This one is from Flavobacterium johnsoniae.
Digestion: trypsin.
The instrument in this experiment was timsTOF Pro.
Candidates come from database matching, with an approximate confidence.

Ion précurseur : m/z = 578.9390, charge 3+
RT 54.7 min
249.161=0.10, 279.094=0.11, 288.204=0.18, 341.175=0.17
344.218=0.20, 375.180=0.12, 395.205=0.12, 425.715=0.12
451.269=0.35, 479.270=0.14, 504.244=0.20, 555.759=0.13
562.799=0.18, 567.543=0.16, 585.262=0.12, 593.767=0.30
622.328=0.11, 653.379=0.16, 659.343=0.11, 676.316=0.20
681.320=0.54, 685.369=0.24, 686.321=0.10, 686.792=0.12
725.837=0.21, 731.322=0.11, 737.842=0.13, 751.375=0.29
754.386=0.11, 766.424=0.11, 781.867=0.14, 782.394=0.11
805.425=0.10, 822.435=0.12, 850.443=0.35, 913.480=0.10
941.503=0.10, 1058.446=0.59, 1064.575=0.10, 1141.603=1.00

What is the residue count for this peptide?
Its length is 14 residues.

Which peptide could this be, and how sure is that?
GNITYKFDDN[Deamidated]DYLR (98%)

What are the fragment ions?
y8+	1058.45
y5+	681.32
y3+	451.27
y9++	593.77
y11++	725.84
y2+	288.20
b10++	585.26
b6-H2O+	659.34

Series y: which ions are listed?
y2, y3, y5, y8, y9 and y11.